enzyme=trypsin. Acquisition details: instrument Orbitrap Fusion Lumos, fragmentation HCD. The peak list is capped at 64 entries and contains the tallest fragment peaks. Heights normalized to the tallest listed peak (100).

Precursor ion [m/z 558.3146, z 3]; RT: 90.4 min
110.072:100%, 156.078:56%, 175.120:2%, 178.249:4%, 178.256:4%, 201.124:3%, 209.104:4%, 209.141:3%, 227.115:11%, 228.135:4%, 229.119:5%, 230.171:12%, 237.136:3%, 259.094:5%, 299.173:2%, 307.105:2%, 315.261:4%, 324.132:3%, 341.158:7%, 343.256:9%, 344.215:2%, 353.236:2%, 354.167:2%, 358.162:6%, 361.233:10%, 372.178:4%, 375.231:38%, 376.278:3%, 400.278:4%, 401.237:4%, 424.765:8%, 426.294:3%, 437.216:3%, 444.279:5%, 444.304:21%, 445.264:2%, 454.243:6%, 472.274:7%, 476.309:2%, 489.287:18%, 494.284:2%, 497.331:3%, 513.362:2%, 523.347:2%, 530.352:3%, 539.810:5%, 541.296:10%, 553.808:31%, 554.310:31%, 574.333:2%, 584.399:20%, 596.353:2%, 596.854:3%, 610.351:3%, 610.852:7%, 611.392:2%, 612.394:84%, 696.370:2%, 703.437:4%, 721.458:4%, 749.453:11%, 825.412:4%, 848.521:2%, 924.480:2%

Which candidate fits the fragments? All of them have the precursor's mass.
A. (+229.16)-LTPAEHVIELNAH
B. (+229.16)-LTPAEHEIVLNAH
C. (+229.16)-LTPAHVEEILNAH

Answer: C ((+229.16)-LTPAHVEEILNAH). Series b and y, matched ions: 10 for A, 8 for B and 17 for C.

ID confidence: firm
Peak identities:
  110.072 immonium H
  612.394 b4
  156.078 y1
  375.231 b5++
  554.310 b8++ isotope
  553.808 b8++
  444.304 b2
  584.399 a4
  489.287 b7++
  230.171 intact tag
  227.115 y2
  749.453 b5
  343.256 b1
  424.765 b6++
  341.158 y3
  358.162 internal VEE
  454.243 y4
  229.119 internal VE
  259.094 internal EE
  372.178 internal EEI
  721.458 a5
  228.135 internal LN
  209.104 y2-H2O
  825.412 y7
  315.261 a1
  610.351 b9++
  209.141 internal HV-CO
  324.132 y3-NH3
  237.136 internal HV
  426.294 b2-H2O
  437.216 y4-NH3
  201.124 internal VE-CO
  354.167 internal EEI-H2O
  924.480 y8
  523.347 b3-H2O
  848.521 b6
  299.173 internal LNA
  513.362 a3
  696.370 y6